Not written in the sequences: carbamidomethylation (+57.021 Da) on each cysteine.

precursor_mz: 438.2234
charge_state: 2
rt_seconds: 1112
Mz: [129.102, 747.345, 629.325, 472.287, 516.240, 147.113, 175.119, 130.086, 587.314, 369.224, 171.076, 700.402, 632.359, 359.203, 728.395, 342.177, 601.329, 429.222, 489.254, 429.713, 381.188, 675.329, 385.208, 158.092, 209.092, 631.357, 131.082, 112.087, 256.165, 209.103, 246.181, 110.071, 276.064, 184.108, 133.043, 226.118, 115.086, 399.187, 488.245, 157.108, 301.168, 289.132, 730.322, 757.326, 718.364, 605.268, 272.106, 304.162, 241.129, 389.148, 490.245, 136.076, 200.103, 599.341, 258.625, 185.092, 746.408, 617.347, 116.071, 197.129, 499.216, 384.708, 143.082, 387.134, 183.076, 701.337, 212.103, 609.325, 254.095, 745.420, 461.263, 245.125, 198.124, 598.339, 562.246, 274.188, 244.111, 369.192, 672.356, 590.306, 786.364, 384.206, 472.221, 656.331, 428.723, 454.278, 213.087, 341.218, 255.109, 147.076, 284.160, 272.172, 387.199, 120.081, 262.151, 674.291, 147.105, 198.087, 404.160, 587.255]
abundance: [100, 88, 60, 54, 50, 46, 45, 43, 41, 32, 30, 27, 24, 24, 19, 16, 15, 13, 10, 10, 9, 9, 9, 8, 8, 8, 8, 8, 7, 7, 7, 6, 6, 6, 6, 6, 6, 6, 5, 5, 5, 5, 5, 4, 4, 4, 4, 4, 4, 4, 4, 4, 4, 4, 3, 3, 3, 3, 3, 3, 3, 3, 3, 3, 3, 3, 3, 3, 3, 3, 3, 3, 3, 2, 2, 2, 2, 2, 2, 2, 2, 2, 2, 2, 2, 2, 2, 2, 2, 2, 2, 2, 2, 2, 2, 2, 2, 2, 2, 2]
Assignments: imm(R-NH3) at 112.087 | imm(C(cam)) at 133.043 | y1-H2O at 157.108 | y1-NH3 at 158.092 | y1 at 175.119 | y2-NH3 at 245.125 | y2 at 262.151 | b2-NH3 at 272.106 | b2 at 289.132 | y3-NH3 at 342.177 | y3 at 359.203 | b3-NH3 at 387.134 | int CDL at 389.148 | b3 at 404.160 | precursor-H2O++ at 429.222 | precursor-NH3++ at 429.713 | y4-H2O at 454.278 | y4 at 472.287 | y5 at 587.314 | y6-NH3 at 730.322 | y6 at 747.345
Likeliest peptide: KCDLPSR
Estimated confidence: 99%
Modifications: only the fixed ones | Chemical formula: C35H62N12O12S | Monoisotopic mass: 874.4331 Da | Error: -1.0 ppm | Cleavages seen: 6 of 6 | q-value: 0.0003 | Cleavage: one end was not made by the enzyme | Stretches of unproven order: none

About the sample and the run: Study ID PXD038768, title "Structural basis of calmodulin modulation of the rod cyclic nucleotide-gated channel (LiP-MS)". Species sampled: Bos taurus. enzyme=trypsin. Mass spectrometer: Orbitrap Exploris 480. Fragmentation method: HCD.